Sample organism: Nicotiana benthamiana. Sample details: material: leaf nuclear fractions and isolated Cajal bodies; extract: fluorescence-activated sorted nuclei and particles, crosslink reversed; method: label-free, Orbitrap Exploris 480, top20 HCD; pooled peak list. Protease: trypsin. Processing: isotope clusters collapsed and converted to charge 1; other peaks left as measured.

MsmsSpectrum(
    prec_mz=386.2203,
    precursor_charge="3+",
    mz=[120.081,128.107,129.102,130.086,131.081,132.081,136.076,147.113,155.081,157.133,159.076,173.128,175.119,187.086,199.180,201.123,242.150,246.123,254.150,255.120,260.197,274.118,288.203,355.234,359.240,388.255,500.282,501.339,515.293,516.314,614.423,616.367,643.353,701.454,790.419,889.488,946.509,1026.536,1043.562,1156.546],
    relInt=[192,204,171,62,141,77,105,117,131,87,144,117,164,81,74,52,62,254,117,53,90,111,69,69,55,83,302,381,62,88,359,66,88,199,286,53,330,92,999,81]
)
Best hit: LPGVFQDRPK (prob. 99%)
Elemental formula: C53H85N15O14 | Calculated mass: 1155.6400 Da | Precursor error: -0.8 ppm | Bonds covered: 7 of 9 | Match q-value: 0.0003 | Observed mass: 1155.639 Da
Identified fragments: 120.081: imm(F); 129.102: y1-H2O+; 130.086: y1-NH3+; 147.113: y1+; 254.150: PGV internal; 515.293: y4+; 643.353: y5+; 790.419: y6+; 889.488: y7+; 946.509: y8+; 1026.536: y9-NH3+; 1043.562: y9+